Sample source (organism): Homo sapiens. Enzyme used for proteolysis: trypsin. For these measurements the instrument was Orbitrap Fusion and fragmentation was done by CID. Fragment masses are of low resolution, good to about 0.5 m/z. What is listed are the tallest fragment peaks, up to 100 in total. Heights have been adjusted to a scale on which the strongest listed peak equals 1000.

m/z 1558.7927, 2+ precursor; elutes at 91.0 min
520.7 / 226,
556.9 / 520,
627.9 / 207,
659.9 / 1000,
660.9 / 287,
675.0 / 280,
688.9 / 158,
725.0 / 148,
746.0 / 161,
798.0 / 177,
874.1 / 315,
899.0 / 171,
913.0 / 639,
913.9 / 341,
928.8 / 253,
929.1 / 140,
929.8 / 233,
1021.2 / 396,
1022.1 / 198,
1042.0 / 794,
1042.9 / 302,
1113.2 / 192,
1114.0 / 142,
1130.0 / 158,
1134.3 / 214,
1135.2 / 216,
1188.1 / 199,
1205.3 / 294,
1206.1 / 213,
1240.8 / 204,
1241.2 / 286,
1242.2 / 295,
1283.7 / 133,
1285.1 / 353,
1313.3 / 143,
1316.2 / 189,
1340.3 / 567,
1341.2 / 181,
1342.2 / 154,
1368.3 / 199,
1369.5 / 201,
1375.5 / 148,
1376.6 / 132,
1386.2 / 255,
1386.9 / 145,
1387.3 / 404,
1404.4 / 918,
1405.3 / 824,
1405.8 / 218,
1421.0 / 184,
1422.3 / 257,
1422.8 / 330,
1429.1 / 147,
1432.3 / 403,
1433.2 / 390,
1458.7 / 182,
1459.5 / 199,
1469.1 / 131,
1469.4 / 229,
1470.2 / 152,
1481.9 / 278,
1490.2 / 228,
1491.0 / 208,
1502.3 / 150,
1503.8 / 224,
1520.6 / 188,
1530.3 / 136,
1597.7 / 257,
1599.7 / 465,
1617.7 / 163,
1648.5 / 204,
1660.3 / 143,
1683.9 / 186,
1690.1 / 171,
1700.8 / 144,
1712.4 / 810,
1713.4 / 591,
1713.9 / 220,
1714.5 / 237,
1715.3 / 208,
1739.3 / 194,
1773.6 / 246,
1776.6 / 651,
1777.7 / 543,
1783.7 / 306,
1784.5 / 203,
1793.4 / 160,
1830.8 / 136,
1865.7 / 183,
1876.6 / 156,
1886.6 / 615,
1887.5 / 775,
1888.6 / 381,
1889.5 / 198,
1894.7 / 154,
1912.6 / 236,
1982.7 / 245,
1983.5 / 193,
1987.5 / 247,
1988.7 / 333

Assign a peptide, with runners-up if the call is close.
(+229.16)-DPDAGIDEAQVEQDAQALFQAGELK(+229.16) [99%]

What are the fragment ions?
ion	m/z
b3	556.9
b4	627.9
y4	675.0
y5	746.0
b6	798.0
y6	874.1
b7	913.0
b7 iso1	913.9
y7	1021.2
y7 iso1	1022.1
b8	1042.0
b8 iso1	1042.9
b9	1113.2
b9 iso1	1114.0
y8	1134.3
y9	1205.3
y9 iso1	1206.1
b10	1241.2
b11	1340.3
b11 iso1	1341.2
y11	1404.4
y11 iso1	1405.3
b12	1469.4
b12 iso1	1470.2
b14	1712.4
b14 iso1	1713.4
y14	1776.6
y14 iso1	1777.7
b15	1783.7
b15 iso1	1784.5
b17	1982.7
b17 iso1	1983.5